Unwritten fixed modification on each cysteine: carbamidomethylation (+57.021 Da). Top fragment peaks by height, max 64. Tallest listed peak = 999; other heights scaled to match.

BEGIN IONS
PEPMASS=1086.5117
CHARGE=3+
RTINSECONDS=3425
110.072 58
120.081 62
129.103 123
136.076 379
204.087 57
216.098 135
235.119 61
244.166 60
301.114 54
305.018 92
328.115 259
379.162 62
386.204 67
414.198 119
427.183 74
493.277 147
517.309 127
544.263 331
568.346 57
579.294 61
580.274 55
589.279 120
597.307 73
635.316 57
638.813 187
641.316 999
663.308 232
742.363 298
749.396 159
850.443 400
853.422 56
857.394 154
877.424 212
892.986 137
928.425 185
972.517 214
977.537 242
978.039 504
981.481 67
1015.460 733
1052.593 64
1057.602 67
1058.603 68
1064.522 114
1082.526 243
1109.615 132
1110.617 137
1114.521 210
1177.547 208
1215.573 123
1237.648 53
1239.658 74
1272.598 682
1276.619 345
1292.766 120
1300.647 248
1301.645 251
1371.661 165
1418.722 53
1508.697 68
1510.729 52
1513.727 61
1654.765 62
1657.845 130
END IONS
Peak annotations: 110.07: imm. H; 136.08: imm. Y; 216.10: int. SQ; 235.12: int. PH; 328.12: int. PDD; 379.16: int. YSQ; 386.20: int. QVGT; 427.18: int. PDDV; 493.28: int. PPGIQ; 544.26: y5; 579.29: b6-H2O; 597.31: b6; 641.32: y6; 742.36: y7; 853.42: b8; 857.39: y8; 928.43: y9; 981.48: b9; 1015.46: y10; 1064.52: b10-H2O; 1082.53: b10; 1114.52: y11; 1215.57: y12; 1272.60: y13; 1371.66: y14; 1508.70: b14
Sequence: MTPPGIQQQTPDDVYSQVGTVSADTPPPHHG
Conf.: 99%
Other contenders: -
Mods: none
Molecular formula: C140H213N39O49S
Bonds covered: 15 of 30
From protein: POU domain, class 3, transcription factor 3 (POU3F3, P20264)
Position in protein: 464-494
Stretches of unproven order: M1-I6, P11-V14, Y15-Q17, P27-G31

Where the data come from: Sample organism: Homo sapiens. Experimental condition: material: kidney tissue; method: LC-MS/MS, Q Exactive HF. Fragmentation was done with HCD.